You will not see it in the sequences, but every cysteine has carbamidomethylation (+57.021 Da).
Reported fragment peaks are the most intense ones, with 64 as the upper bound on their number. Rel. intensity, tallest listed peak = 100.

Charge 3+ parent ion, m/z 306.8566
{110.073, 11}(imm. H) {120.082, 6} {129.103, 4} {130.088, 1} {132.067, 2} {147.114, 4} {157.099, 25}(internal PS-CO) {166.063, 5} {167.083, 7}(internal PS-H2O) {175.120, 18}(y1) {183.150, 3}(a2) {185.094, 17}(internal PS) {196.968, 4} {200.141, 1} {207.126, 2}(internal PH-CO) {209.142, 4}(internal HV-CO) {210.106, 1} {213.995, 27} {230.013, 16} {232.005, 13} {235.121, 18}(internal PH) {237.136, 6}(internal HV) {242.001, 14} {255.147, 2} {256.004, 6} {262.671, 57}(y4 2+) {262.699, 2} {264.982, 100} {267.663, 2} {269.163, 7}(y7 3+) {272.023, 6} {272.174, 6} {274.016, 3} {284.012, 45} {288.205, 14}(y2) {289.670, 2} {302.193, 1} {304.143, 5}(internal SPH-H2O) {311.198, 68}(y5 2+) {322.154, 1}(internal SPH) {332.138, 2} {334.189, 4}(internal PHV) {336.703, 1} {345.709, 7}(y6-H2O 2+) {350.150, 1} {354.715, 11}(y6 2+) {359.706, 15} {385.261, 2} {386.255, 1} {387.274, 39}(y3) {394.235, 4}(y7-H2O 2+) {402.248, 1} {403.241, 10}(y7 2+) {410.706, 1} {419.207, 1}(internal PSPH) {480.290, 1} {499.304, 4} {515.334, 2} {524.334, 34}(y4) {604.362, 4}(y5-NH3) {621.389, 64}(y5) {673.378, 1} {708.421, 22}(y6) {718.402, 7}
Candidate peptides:
1) LPSPHVLR 0.99
Elemental formula: C42H71N13O10
Precursor error: +3.6 ppm
Share of listed intensity explained: 60%
Backbone bonds with an ion: 7 of 7
Source protein: Tubulin monoglycylase TTLL3 (TTLL3, Q9Y4R7)
Protein positions: 579-586
Precursor neutral mass: 917.548 Da

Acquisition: This sample is of Homo sapiens origin. Spectra were acquired by HCD fragmentation.